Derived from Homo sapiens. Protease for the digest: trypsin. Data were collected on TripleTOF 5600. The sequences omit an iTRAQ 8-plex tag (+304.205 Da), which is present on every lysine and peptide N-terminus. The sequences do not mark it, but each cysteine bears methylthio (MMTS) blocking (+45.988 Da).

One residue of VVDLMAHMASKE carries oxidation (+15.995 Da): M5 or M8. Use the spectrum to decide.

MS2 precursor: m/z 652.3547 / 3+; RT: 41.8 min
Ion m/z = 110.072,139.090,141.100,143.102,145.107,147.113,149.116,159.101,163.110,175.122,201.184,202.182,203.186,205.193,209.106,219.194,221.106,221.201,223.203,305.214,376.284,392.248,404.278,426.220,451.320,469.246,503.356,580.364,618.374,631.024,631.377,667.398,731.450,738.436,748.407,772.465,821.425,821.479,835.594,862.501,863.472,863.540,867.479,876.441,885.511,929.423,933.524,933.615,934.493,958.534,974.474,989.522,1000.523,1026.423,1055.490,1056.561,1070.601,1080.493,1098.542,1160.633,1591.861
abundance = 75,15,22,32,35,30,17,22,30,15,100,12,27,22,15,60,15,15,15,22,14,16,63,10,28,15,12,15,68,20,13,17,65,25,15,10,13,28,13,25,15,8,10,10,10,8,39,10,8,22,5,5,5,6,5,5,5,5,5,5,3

VVDLMAHM(+15.99)ASKE, modified at M8. Ion evidence (b5 at 862.501, b6 at 933.524 and b7 at 1070.601) fits M8, not M5.

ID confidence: 99%
What each peak is: 580.36 (y2), 667.40 (y3), 738.44 (y4), 404.28 (b1), 503.36 (b2), 618.37 (b3), 731.45 (b4), 862.50 (b5), 933.52 (b6), 1070.60 (b7), 958.53 (y6-CH4SO), 376.28 (a1), 631.02 (precursor-CH4SO³⁺), 110.07 (immonium H), 305.21 (tag ion)